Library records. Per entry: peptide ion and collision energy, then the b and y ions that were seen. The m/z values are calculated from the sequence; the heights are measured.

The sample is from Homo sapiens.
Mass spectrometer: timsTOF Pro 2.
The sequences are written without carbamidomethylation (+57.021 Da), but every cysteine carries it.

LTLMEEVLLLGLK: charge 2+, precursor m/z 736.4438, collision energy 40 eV
[
260.197	683 = y(2)
317.218	429 = y(3)
328.223	435 = b(3)
430.302	999 = y(4)
459.264	265 = b(4)
543.386	728 = y(5)
656.471	502 = y(6)
717.349	536 = b(6)
755.539	192 = y(7)
816.417	372 = b(7)
884.582	773 = y(8)
929.501	119 = b(8)
1013.624	666 = y(9)
1042.585	361 = b(9)
1144.665	56 = y(10)
1155.669	56 = b(10)
1257.749	356 = y(11)
1358.796	107 = y(12)
]

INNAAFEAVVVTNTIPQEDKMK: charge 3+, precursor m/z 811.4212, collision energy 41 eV
[
342.177	423 = b(3)
406.248	296 = y(3)
413.214	357 = b(4)
438.218	519 = y(7)(2+)
484.251	258 = b(5)
545.284	346 = y(9)(2+)
602.306	284 = y(10)(2+)
631.320	219 = b(6)
650.318	304 = y(5)
652.829	584 = y(11)(2+)
751.898	350 = y(13)(2+)
760.362	165 = b(7)
778.376	108 = y(6)
801.432	85 = y(14)(2+)
831.400	307 = b(8)
836.951	269 = y(15)(2+)
875.429	999 = y(7)
901.472	169 = y(16)(2+)
930.468	207 = b(9)
975.006	146 = y(17)(2+)
988.513	200 = y(8)
1010.525	450 = y(18)(2+)
1029.536	319 = b(10)
1089.561	85 = y(9)
1103.065	580 = y(20)(2+)
1128.605	192 = b(11)
1143.575	204 = b(21)(2+)
1203.604	315 = y(10)
1304.651	35 = y(11)
1403.720	365 = y(12)
1502.788	169 = y(13)
]

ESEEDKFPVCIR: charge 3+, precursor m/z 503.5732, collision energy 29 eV
[
217.082	555 = b(2)
448.234	585 = y(3)
547.302	471 = y(4)
582.298	603 = y(9)(2+)
590.194	444 = b(5)
644.355	999 = y(5)
646.819	400 = y(10)(2+)
690.335	198 = y(11)(2+)
791.423	321 = y(6)
919.518	255 = y(7)
1034.545	211 = y(8)
1061.479	53 = b(9)
]

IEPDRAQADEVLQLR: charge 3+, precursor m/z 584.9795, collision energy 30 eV
[
243.134	178 = b(2)
288.203	80 = y(2)
416.262	212 = y(3)
529.346	279 = y(4)
563.262	146 = b(10)(2+)
628.414	143 = y(5)
649.862	247 = y(11)(2+)
707.376	139 = y(12)(2+)
733.368	95 = b(13)(2+)
755.902	999 = y(13)(2+)
757.457	95 = y(6)
810.410	93 = b(7)
820.424	306 = y(14)(2+)
872.484	87 = y(7)
943.521	71 = y(8)
996.474	95 = b(9)
1071.579	128 = y(9)
1125.517	89 = b(10)
]

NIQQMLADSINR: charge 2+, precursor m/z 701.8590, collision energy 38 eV
[
228.134	193 = b(2)
289.162	170 = y(2)
356.193	134 = b(3)
484.251	233 = b(4)
489.278	213 = y(4)
604.305	407 = y(5)
615.292	134 = b(5)
675.342	999 = y(6)
788.426	315 = y(7)
799.413	173 = b(7)
914.440	52 = b(8)
919.467	343 = y(8)
1001.472	96 = b(9)
1047.525	351 = y(9)
1175.584	209 = y(10)
]

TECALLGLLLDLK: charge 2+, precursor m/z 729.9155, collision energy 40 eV
[
260.197	266 = y(2)
375.224	509 = y(3)
391.128	705 = b(3)
462.165	784 = b(4)
488.308	275 = y(4)
575.249	560 = b(5)
601.392	588 = y(5)
688.333	565 = b(6)
714.476	275 = y(6)
745.355	341 = b(7)
771.497	294 = y(7)
858.439	201 = b(8)
884.582	999 = y(8)
971.523	252 = b(9)
997.666	668 = y(9)
1068.703	42 = y(10)
1228.733	42 = y(11)
]

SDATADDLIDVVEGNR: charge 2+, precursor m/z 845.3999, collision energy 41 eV
[
274.103	285 = b(3)
346.183	387 = y(3)
375.151	285 = b(4)
446.188	678 = b(5)
475.226	665 = y(4)
561.215	246 = b(6)
574.294	842 = y(5)
673.363	275 = y(6)
676.242	262 = b(7)
788.390	999 = y(7)
789.326	180 = b(8)
901.474	514 = y(8)
902.410	33 = b(9)
1014.558	573 = y(9)
1017.437	141 = b(10)
1116.505	160 = b(11)
1129.585	200 = y(10)
1215.574	180 = b(12)
1244.612	187 = y(11)
1315.649	190 = y(12)
1416.697	180 = y(13)
]

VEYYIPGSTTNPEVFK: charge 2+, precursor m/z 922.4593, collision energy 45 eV
[
229.118	343 = b(2)
294.181	130 = y(2)
392.182	346 = b(3)
393.250	173 = y(3)
522.292	132 = y(4)
555.245	997 = b(4)
619.345	259 = y(5)
668.329	402 = b(5)
733.388	191 = y(6)
765.382	147 = b(6)
834.436	175 = y(7)
909.435	64 = b(8)
935.483	122 = y(8)
1010.483	206 = b(9)
1022.515	163 = y(9)
1079.537	183 = y(10)
1111.531	102 = b(10)
1176.589	999 = y(11)
1289.674	160 = y(12)
1452.737	92 = y(13)
]

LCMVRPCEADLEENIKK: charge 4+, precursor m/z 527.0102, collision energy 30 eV
[
274.122	382 = b(2)
275.208	294 = y(2)
316.192	109 = y(5)(2+)
388.292	144 = y(3)
405.162	140 = b(3)
437.256	340 = y(7)(2+)
502.335	245 = y(4)
523.733	393 = b(8)(2+)
530.288	298 = y(9)(2+)
616.765	708 = b(10)(2+)
631.377	603 = y(5)
660.332	133 = b(5)
723.351	400 = y(12)(2+)
760.420	999 = y(6)
801.401	249 = y(13)(2+)
850.935	301 = y(14)(2+)
873.504	673 = y(7)
916.456	263 = y(15)(2+)
988.531	172 = y(8)
1059.568	189 = y(9)
1188.611	70 = y(10)
1232.522	463 = b(10)
1474.649	273 = b(12)
]

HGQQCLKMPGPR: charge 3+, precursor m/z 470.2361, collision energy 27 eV
[
272.172	948 = y(2)
323.146	720 = b(3)
451.205	668 = b(4)
479.752	999 = y(8)(2+)
543.781	742 = y(9)(2+)
607.810	896 = y(10)(2+)
685.381	301 = y(6)
724.320	330 = b(6)
958.496	639 = y(8)
983.455	455 = b(8)
1086.555	602 = y(9)
1137.529	580 = b(10)
]